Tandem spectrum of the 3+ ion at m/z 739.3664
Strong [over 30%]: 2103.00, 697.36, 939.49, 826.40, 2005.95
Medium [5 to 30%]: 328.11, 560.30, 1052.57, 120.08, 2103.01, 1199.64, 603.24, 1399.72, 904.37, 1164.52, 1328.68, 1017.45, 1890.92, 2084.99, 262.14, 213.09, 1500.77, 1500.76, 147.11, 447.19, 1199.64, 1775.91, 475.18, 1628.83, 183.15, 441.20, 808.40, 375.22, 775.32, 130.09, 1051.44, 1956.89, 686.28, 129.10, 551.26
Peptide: LPDDFQTAEFLLEHGQLDK
Reliability: 0.99
Modified residues: none
Mass error: -1.1 ppm
Matched intensity: 84%
Backbone bonds with an ion: 17 of 18
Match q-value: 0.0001
Protein: Acetyl-coenzyme A carboxylase carboxyl transferase subunit beta (accD, Q99TG2)
Location: 244-262
Protein's organism: Staphylococcus aureus
What each peak is:
immonium F 120.08
y1-H2O 129.10
y1-NH3 130.09
y1 147.11
a2 183.15
int PD 213.09
y2 262.14
int PDD 328.11
y3 375.22
b4 441.20
int PDDF 475.18
y5 560.30
int PDDFQ 603.24
y6 697.36
y7-H2O 808.40
y7 826.40
y8 939.49
b9 1017.45
y9 1052.57
b10 1164.52
y10 1199.64
y11 1328.68
y12 1399.72
y13 1500.77
y14 1628.83
y16 1890.92
y17 2005.95
y18-H2O 2084.99
y18 2103.00

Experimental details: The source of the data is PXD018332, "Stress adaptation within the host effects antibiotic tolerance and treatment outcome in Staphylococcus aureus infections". The biological material was derived from Staphylococcus aureus. Sample details: extract: insoluble protein fraction, trypsin digest. The proteins underwent trypsin digestion. What were the spectra measured on? Q Exactive.